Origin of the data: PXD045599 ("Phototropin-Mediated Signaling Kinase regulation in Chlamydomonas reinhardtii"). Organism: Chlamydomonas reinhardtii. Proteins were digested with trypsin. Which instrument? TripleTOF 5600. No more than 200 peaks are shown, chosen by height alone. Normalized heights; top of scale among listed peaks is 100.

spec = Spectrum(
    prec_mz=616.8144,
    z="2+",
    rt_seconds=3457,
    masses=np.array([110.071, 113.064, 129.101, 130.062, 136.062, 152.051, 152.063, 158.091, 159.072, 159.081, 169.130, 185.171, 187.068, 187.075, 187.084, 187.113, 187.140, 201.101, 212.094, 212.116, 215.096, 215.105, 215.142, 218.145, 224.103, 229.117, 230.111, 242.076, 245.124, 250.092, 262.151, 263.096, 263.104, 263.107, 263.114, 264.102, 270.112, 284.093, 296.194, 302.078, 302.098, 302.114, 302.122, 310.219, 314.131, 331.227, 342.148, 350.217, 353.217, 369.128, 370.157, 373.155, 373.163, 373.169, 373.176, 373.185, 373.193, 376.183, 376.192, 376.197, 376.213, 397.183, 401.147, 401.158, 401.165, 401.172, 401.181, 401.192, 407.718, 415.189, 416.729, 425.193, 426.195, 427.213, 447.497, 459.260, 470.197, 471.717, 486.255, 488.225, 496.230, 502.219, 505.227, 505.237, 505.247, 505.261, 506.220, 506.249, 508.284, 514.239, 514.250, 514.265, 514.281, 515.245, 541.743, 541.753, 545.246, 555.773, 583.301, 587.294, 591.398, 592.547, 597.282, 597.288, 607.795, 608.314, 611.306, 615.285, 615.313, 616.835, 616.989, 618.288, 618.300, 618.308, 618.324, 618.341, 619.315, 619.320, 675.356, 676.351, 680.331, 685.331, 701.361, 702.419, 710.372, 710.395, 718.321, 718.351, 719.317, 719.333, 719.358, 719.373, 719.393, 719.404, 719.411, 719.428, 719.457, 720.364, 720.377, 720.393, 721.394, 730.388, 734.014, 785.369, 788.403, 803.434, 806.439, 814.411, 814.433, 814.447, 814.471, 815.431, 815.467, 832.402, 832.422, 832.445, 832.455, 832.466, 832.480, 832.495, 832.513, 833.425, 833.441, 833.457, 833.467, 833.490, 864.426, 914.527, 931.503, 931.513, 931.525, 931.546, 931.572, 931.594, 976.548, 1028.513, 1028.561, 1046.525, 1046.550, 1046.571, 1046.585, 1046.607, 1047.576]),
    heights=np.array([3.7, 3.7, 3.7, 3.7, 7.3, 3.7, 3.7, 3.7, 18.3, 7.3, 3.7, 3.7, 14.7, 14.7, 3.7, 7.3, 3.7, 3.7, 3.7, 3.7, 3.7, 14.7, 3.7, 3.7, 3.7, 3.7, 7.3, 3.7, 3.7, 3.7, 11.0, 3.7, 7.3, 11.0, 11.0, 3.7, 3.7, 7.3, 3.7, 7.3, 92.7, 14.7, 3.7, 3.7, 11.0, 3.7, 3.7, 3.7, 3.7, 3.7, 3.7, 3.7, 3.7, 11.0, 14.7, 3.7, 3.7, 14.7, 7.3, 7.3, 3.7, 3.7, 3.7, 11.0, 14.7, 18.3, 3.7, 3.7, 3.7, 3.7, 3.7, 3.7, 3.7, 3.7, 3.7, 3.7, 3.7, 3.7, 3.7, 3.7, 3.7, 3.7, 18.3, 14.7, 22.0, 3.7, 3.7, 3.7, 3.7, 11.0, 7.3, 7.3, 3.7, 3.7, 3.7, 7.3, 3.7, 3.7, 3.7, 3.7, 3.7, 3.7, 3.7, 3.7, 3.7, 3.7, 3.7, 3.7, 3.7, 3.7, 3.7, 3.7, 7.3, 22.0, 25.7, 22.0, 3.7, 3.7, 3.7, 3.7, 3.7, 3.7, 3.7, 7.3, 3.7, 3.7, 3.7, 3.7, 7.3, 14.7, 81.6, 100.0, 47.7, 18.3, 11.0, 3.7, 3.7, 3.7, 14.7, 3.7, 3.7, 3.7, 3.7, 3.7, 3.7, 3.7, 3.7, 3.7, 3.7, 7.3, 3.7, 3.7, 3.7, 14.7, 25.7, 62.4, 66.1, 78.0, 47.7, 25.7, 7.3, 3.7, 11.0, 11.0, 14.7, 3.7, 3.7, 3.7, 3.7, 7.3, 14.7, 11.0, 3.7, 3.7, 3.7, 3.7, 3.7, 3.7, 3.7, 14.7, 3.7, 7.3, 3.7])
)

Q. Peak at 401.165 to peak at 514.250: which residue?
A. Gap 113.085: leucine or isoleucine (L/I), residue mass 113.084.

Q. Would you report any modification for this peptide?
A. No reportable modification.

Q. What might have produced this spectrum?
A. DADVLTIENSR
How sure: firm, 99%

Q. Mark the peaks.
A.
158.091	y(1)-NH3
187.075	b(2)
245.124	y(2)-NH3
262.151	y(2)
284.093	b(3)-H2O
302.098	b(3)
373.169	a(4)
376.192	y(3)
401.165	b(4)
407.718	y(7)-H2O(2+)
416.729	y(7)(2+)
486.255	a(5)
505.237	y(4)
514.250	b(5)
597.288	b(6)-H2O
607.795	parent-H2O(2+)
701.361	y(6)-H2O
710.372	b(7)-H2O
719.373	y(6)
814.447	y(7)-H2O
815.431	y(7)-NH3
832.455	y(7)
931.525	y(8)
1046.550	y(9)

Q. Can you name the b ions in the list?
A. b2, b3, b4 and b5.

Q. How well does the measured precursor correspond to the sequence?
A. Calculation gives m/z 616.8095, hence an error of +7.9 ppm.

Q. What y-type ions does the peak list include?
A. y2, y3, y4, y6, y7, y8 and y9.

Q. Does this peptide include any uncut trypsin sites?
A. Count: 0.